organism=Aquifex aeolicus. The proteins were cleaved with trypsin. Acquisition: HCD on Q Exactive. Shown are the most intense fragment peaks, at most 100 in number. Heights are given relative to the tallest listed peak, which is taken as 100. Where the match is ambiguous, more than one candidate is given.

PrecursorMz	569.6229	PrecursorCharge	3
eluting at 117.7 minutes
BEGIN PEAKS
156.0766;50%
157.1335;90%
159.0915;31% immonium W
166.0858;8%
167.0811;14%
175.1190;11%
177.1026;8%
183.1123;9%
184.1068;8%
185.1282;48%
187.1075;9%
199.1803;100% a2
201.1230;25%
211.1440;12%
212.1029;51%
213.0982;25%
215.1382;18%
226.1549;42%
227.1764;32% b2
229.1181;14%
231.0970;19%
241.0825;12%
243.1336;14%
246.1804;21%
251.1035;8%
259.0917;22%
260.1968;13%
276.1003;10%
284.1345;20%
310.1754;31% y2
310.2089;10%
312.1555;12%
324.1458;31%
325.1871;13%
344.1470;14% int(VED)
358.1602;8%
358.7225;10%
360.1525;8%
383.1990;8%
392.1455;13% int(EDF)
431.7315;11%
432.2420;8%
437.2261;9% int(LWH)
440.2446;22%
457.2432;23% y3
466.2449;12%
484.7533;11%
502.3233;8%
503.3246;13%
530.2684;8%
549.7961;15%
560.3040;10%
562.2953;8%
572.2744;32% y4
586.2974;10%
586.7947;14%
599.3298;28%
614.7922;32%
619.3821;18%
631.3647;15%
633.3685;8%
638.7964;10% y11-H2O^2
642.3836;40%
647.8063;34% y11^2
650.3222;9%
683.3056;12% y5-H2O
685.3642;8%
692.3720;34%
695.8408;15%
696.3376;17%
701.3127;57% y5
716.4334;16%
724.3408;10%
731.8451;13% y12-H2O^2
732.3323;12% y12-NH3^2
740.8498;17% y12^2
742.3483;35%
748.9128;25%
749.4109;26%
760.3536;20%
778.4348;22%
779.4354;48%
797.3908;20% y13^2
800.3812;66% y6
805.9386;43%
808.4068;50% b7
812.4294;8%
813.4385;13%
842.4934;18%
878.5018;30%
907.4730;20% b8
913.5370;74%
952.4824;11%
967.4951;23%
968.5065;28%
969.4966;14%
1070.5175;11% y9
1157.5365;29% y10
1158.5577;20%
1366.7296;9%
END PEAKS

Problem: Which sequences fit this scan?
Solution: ILWHSNGVVEDFYK
Certainty: confident
Alternatives: n/a
Probable second peptide in the scan: LIASLPIDGIK, charge 2, m/z 570.36; its peaks: 260.1968: y2, 432.2420: y4, 642.3836: y6, 842.4934: y8, 913.5370: y9